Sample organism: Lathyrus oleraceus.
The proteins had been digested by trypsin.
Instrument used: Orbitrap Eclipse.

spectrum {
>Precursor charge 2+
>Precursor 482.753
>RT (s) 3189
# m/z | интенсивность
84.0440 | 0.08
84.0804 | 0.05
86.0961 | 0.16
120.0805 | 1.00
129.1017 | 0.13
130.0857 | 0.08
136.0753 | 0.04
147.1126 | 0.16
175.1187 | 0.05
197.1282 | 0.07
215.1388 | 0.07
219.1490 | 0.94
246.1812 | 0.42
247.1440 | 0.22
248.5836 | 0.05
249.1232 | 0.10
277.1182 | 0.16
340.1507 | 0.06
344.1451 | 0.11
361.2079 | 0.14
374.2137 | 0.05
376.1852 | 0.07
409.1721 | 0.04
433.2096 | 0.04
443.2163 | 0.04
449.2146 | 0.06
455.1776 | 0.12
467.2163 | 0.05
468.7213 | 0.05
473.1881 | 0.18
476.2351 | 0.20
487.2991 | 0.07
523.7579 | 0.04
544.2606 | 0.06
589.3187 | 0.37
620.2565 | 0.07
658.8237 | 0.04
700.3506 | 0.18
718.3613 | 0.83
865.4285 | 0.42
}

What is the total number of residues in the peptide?
Its length is 8 residues.

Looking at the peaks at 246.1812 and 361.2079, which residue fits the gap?
Gap of 115.0267 observed, consistent with residue mass 115.0269 for aspartate (D).

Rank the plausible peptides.
VFEIDDVK
Est. probability: 99%

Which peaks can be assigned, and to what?
84.0440 is Imm-E-18, 84.0804 is Imm-K-17, 86.0961 is Imm-L/I, 120.0805 is Imm-F, 129.1017 is y1-18, 130.0857 is y1-17, 147.1126 is y1, 219.1490 is a2, 246.1812 is y2, 247.1440 is b2, 249.1232 is internal-FE-28, 277.1182 is internal-FE, 344.1451 is internal-IDD, 361.2079 is y3, 376.1852 is b3, 443.2163 is internal-IDDV, 473.1881 is internal-EIDD, 476.2351 is y4, 589.3187 is y5, 700.3506 is y6-18, 718.3613 is y6, 865.4285 is y7